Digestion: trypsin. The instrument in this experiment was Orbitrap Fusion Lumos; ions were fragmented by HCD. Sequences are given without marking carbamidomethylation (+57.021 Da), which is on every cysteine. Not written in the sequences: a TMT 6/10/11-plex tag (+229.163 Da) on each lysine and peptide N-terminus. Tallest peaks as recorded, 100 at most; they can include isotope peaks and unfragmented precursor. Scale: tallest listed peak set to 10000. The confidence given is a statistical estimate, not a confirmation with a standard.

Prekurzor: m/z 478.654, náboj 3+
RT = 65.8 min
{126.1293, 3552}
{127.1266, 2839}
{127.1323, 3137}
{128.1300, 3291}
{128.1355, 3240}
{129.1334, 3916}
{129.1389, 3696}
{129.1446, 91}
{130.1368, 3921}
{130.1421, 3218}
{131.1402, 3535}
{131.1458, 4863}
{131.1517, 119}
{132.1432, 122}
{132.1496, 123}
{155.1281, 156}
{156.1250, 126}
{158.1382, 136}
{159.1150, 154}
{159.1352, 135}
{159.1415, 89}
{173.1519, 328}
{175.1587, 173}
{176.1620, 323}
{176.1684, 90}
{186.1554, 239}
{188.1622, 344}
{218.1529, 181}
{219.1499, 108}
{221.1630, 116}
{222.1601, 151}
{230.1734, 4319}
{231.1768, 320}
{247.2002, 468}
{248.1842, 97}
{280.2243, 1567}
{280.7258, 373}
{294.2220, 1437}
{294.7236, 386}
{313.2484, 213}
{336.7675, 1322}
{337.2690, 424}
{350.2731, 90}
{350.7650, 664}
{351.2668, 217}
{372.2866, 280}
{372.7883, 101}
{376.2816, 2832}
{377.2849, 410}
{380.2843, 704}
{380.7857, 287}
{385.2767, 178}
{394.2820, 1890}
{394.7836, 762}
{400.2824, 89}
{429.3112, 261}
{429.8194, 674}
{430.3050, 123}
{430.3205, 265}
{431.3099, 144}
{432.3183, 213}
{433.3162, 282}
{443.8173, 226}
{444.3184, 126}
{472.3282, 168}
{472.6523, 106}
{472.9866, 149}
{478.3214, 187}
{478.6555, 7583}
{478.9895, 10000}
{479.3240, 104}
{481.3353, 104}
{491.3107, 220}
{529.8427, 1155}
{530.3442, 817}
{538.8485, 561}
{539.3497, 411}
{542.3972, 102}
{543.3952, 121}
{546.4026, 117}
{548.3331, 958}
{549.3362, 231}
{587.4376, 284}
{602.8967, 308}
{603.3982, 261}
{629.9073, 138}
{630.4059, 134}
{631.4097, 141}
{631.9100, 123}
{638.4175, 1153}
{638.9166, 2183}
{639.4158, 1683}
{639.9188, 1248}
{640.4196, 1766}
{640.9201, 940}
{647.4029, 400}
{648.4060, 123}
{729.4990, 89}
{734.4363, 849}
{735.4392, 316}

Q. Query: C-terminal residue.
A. Lysine, written K.

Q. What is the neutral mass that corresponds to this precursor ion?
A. 1432.940 Da, which is the difference m/z − 1.00728 multiplied by 3.

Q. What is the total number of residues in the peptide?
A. 7 amino acid residues.

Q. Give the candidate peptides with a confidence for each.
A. KISVGDK
Confidence in the match: almost certain, 98%

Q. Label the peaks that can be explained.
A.
ion	m/z
tag reporter	126.1293
tag reporter	127.1266
tag reporter	127.1323
tag reporter	128.1300
tag reporter	128.1355
tag reporter	129.1334
tag reporter	129.1389
tag reporter	129.1446
tag reporter	130.1368
tag reporter	130.1421
tag reporter	131.1402
tag reporter	131.1458
tag reporter	131.1517
tag reporter M+1	132.1432
tag reporter M+1	132.1496
intact tag	230.1734
intact tag M+1	231.1768
b1 2+	294.2220
b1 2+ M+1	294.7236
b2 2+	350.7650
b2 2+ M+1	351.2668
y1	376.2816
y1 M+1	377.2849
b3-H2O 2+	385.2767
b3 2+	394.2820
b3 2+ M+1	394.7836
b4 2+	443.8173
b4 2+ M+1	444.3184
b5 2+	472.3282
precursor-H2O 3+	472.6523
precursor-H2O 3+ M+1	472.9866
precursor 3+	478.6555
precursor 3+ M+1	478.9895
precursor 3+ M+2	479.3240
y2	491.3107
b6 2+	529.8427
b6 2+ M+1	530.3442
y3	548.3331
y3 M+1	549.3362
b1	587.4376
y4	647.4029
y4 M+1	648.4060
y5	734.4363
y5 M+1	735.4392

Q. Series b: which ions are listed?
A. b1, b2, b3, b4, b5 and b6.

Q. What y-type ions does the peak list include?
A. y1, y2, y3, y4 and y5.

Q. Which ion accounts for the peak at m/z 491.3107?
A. The ion at m/z 491.3107 is y2, corresponding to the last 2 residues (DK), charge 1+.